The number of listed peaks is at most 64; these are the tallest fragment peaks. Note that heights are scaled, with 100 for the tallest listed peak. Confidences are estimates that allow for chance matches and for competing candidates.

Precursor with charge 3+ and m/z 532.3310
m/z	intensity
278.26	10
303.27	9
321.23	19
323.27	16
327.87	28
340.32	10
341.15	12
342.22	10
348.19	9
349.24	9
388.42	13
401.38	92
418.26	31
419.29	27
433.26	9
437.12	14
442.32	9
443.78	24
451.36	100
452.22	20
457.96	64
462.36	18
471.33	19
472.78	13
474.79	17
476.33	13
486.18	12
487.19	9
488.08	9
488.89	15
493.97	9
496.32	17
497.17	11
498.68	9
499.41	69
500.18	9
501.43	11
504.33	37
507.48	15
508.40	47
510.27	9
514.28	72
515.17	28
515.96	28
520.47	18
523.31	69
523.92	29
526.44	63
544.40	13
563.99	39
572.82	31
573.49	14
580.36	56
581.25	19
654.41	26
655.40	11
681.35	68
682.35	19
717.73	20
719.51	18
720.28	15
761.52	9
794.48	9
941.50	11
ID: [TMTpro]-HIVFLTEK[TMTpro]
Match probability: 99%
PTMs: a TMTpro tag on the N-terminus and a TMTpro tag on K8 | Elemental formula: C63[13C]14H125N13[15N]4O18 | Monoisotopic mass: 1593.9740 Da | Precursor error: -1.7 ppm | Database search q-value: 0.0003 | Protein match: Protein TASOR (TASOR, Q9UK61) | Position in protein: 1434-1441 | Organism: Homo sapiens | Residues the ladder does not order: none
Peak assignments:
278.26	10	b2 2+
303.27	9	?
321.23	19	?
323.27	16	?
327.87	28	b3 2+
340.32	10	?
341.15	12	?
342.22	10	?
348.19	9	?
349.24	9	?
388.42	13	?
401.38	92	b4 2+
418.26	31	?
419.29	27	?
433.26	9	y1-H2O
437.12	14	?
442.32	9	b1
443.78	24	?
451.36	100	y1
452.22	20	y1 iso1
457.96	64	b5 2+
462.36	18	?
471.33	19	y5 2+
472.78	13	?
474.79	17	?
476.33	13	?
486.18	12	?
487.19	9	?
488.08	9	?
488.89	15	?
493.97	9	?
496.32	17	?
497.17	11	?
498.68	9	?
499.41	69	b6-H2O 2+
500.18	9	?
501.43	11	?
504.33	37	?
507.48	15	?
508.40	47	b6 2+
510.27	9	?
514.28	72	?
515.17	28	?
515.96	28	?
520.47	18	?
523.31	69	?
523.92	29	?
526.44	63	precursor-H2O 3+
544.40	13	?
563.99	39	b7-H2O 2+
572.82	31	b7 2+
573.49	14	?
580.36	56	y2
581.25	19	y2 iso1
654.41	26	b3
655.40	11	b3 iso1
681.35	68	y3
682.35	19	y3 iso1
717.73	20	?
719.51	18	?
720.28	15	?
761.52	9	?
794.48	9	y4
941.50	11	y5

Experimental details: Organism: Homo sapiens. Experimental condition: strain: HEK293; material: streptavidin pulldown of cell lysate; extract: biotinylated proteins (BASU proximity labelling, streptavidin enrichment); mixed conditions: ZIKV sfRNA-BoxB or control RNA motif, Zika virus or mock infection. Proteins were subjected to digestion with trypsin. How were the spectra acquired? On Q Exactive HF, using CID. Fragment tolerance: 0.5 m/z.